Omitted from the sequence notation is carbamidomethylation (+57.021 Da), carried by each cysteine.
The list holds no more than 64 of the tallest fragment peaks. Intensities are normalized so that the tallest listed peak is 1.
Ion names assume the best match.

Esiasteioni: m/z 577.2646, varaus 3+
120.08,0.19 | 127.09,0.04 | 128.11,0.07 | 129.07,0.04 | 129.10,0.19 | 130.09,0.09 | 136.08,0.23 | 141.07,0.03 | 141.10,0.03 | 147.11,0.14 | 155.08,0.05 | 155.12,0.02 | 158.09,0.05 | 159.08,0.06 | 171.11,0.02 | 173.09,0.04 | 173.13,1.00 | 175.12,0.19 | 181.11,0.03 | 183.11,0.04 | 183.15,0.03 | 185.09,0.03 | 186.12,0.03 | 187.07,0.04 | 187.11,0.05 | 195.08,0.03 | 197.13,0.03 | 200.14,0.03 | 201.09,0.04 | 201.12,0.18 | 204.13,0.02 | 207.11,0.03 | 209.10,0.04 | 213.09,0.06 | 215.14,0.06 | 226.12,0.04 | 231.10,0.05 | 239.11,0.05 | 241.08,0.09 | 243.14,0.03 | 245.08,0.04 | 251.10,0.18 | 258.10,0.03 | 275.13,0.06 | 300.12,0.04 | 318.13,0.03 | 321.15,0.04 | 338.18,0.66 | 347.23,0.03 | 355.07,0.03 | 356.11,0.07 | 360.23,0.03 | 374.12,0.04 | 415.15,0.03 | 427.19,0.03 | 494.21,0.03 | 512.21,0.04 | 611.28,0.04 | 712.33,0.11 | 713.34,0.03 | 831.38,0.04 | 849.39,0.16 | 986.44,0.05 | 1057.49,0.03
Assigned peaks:
175.12 → y1 +R
338.18 → y2 +Y
611.28 → y5 +TGD
712.33 → y6 +T
849.39 → y7 +H
986.44 → y8 +H
201.12 → b2 +SL
158.09 → y1-NH3
321.15 → y2-NH3
831.38 → y7-H2O
183.11 → b2-H2O
173.13 → a2
141.07 → internal TG-H2O
159.08 → internal TG
171.11 → internal VA
181.11 → internal AH-CO
209.10 → internal AH
215.14 → internal LE-CO
239.11 → internal HT
243.14 → internal LE
245.08 → internal ED
275.13 → internal HH
356.11 → internal EED-H2O
374.12 → internal EED
136.08 → immonium Y
Call: SLEEDVAHHTTGDYR
Certainty: 0.75
Other candidates: SIEEDVAHHTTGDYR - 0.25
Mass alone cannot separate the I and L versions.

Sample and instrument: Digestion protease: trypsin. The experiment used HCD for fragmentation.